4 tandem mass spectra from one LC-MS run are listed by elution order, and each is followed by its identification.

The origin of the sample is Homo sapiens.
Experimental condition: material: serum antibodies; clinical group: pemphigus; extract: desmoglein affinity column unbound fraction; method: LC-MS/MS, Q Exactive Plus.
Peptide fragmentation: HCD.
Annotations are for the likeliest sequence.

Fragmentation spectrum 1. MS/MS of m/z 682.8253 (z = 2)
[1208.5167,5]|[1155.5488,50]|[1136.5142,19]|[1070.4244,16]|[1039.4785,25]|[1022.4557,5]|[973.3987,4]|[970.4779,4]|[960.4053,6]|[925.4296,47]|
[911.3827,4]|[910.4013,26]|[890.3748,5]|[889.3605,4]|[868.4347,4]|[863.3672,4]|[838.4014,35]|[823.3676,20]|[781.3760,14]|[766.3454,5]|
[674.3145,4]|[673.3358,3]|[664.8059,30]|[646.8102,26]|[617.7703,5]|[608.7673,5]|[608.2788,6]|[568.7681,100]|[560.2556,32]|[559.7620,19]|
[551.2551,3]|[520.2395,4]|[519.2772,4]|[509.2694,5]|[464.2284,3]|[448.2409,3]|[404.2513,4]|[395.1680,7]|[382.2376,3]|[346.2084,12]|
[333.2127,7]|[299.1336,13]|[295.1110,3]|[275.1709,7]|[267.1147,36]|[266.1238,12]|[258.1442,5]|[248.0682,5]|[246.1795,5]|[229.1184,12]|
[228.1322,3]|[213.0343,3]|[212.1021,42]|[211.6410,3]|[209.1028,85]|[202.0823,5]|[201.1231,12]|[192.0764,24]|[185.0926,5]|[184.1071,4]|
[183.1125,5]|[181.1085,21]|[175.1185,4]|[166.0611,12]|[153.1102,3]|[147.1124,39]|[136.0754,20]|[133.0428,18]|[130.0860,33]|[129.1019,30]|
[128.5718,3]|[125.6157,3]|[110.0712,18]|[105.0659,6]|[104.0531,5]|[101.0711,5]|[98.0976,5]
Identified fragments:
147.11  y1 +K
275.17  y2 +Q
346.21  y3 +A
509.27  y4 +Y
781.38  y7 +GTN
838.40  y8 +G
925.43  y9 +S
1039.48  y10 +N
520.24  y10²⁺
1136.51  y11 +P
568.77  y11²⁺
229.12  b2 +IN[Deamidated]
129.10  y1-H2O
130.09  y1-NH3
258.14  y2-NH3
1022.46  y10-NH3
559.76  y11-H2O²⁺
560.26  y11-NH3²⁺
617.77  y12-NH3²⁺
201.12  a2
674.31  prec-NH3²⁺
184.11  internal PN-CO
202.08  internal NS
212.10  internal PN
299.13  internal PNS
101.07  Imm-Q
136.08  Imm-Y
Top candidate: IN[Deamidated]PNSGGTNYAQK (confident)
Precursor mass error: -0.6 ppm | Residues the ladder does not order: I1-N2, G7-N9

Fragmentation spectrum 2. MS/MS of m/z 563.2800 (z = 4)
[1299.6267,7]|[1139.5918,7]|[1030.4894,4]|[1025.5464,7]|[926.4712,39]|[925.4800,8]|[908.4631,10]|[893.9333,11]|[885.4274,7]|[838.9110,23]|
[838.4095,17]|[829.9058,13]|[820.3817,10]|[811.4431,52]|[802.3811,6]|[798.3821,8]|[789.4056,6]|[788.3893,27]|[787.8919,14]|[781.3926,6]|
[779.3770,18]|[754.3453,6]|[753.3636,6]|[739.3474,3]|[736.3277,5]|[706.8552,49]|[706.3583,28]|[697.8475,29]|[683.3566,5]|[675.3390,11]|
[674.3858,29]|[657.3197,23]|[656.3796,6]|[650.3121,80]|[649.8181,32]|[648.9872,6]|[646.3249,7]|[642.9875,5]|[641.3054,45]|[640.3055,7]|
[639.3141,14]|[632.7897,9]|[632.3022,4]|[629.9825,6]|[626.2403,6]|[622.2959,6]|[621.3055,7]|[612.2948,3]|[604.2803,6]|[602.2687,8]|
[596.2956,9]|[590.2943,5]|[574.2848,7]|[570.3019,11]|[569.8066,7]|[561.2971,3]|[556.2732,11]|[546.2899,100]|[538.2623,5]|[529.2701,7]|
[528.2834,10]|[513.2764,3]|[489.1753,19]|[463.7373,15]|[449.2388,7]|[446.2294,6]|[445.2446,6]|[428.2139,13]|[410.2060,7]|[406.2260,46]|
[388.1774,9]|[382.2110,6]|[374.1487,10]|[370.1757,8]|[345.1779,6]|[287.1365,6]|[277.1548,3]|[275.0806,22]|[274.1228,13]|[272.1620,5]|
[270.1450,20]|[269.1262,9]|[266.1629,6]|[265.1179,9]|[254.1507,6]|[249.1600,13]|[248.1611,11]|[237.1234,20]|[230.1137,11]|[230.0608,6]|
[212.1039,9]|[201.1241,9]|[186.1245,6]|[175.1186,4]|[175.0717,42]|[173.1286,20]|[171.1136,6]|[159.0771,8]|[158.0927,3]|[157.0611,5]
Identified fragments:
248.16  y2 +TK
449.24  y4 +SN
546.29  y5 +P
674.39  y6 +K
811.44  y7 +H
406.23  y7²⁺
926.47  y8 +N[Deamidated]
463.74  y8²⁺
1025.55  y9 +V
513.28  y9²⁺
1139.59  y10 +N
570.30  y10²⁺
1299.63  y11 +C[Carbamidomethyl]
650.31  y11²⁺
706.86  y12²⁺ +I
788.39  y13²⁺ +Y
838.91  y14²⁺ +T
175.07  b2 +SS
345.18  b4 +LG
446.23  b5 +T
574.28  b6 +Q
675.34  b7 +T
838.41  b8 +Y
528.28  y5-H2O
529.27  y5-NH3
656.38  y6-H2O
908.46  y8-H2O
561.30  y10-H2O²⁺
641.31  y11-H2O²⁺
697.85  y12-H2O²⁺
779.38  y13-H2O²⁺
829.91  y14-H2O²⁺
893.93  y15-H2O²⁺
157.06  b2-H2O
270.15  b3-H2O
428.21  b5-H2O
556.27  b6-H2O
657.32  b7-H2O
820.38  b8-H2O
159.08  internal GT
171.11  internal LG
173.13  internal SL-CO
201.12  internal SL
212.10  internal TQ-H2O
230.11  internal TQ
237.12  internal TY-CO
249.16  internal YI-CO
254.15  internal LGT-H2O
265.12  internal TY
266.16  internal HK
269.13  internal GTQ-H2O
272.16  internal LGT
274.12  internal IC[Carbamidomethyl]
275.08  internal C[Carbamidomethyl]N
277.15  internal YI
287.14  internal GTQ
374.15  internal C[Carbamidomethyl]NV
489.18  internal C[Carbamidomethyl]NVN[Deamidated]
Top candidate: SSLGTQTYIC[Carbamidomethyl]NVN[Deamidated]HKPSNTK (probable)
Precursor mass error: +7.2 ppm | Residues the ladder does not order: L3-G4, S17-N18, T19-K20

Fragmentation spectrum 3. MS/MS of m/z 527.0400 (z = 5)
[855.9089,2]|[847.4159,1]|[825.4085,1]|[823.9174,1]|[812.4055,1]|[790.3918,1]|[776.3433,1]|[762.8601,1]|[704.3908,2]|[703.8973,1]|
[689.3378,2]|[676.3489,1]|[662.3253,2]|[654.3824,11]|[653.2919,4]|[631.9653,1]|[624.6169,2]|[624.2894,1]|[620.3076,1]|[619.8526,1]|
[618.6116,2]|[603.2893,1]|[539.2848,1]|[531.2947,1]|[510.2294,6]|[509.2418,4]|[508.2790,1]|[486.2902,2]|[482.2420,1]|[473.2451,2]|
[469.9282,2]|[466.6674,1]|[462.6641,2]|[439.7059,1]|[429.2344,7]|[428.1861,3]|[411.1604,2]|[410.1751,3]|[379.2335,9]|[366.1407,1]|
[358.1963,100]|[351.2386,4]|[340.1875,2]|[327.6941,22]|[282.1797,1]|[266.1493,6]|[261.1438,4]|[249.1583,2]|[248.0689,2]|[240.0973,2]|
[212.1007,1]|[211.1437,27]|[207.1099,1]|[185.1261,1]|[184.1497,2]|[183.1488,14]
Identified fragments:
539.28  y4
676.35  y5 +H
790.39  y6 +N
689.34  y11²⁺
762.86  y12²⁺ +M[Oxidation]
812.41  y13²⁺ +V
855.91  y14²⁺ +S
624.29  y15³⁺ +C[Carbamidomethyl]
653.29  y16³⁺ +S
428.19  b4
261.14  y4-H2O²⁺
240.10  b2-NH3
410.18  b4-H2O
411.16  b4-NH3
509.24  b5-H2O
510.23  b5-NH3
Top candidate: QQGNVFSC[Carbamidomethyl]SVM[Oxidation]HEALHNHYTQK (probable)
Precursor mass error: -4.5 ppm | Residues the ladder does not order: Q1-N4, V5-F6, H12-H16, Y19-K22

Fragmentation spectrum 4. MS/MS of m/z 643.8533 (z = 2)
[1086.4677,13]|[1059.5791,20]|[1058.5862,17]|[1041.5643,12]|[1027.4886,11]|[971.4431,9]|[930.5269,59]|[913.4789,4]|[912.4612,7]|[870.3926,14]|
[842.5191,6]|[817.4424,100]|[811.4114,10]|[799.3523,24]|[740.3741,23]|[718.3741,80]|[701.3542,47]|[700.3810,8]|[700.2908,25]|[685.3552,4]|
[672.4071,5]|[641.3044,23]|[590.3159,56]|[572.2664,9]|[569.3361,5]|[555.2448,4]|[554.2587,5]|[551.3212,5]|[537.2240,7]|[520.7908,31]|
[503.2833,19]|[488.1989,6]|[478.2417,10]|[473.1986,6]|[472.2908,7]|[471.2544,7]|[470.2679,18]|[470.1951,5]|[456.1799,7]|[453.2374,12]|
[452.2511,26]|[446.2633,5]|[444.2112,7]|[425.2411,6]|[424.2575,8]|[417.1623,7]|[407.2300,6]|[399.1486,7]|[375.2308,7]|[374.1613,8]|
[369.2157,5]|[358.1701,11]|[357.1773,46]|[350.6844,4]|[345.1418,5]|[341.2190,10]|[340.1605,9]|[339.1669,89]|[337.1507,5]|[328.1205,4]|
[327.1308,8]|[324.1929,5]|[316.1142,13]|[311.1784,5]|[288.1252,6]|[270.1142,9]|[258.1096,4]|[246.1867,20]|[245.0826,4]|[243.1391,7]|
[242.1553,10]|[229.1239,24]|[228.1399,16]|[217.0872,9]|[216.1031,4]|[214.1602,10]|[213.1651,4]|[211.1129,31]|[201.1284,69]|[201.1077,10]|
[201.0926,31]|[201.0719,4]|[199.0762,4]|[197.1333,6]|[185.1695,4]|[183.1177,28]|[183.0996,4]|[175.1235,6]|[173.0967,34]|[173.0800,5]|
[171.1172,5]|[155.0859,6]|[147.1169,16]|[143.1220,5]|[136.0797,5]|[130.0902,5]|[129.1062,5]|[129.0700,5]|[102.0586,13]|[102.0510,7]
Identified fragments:
446.26  y4
503.28  y5 +G
590.32  y6 +S
718.37  y7 +Q
817.44  y8 +V
930.53  y9 +L
1058.59  y10 +Q
357.18  b3 +Q[Deamidated]VQ
569.34  b5 +LV
701.35  y7-NH3
350.68  y7-H2O²⁺
1041.56  y10-NH3
520.79  y10-H2O²⁺
339.17  b3-H2O
452.25  b4-H2O
453.24  b4-NH3
551.32  b5-H2O
258.11  internal GAE
341.22  internal VQL
345.14  internal SGAE
Top candidate: Q[Deamidated]VQLVQSGAEVK (confident)
Precursor mass error: +3.3 ppm | Residues the ladder does not order: Q1-V2, A9-K12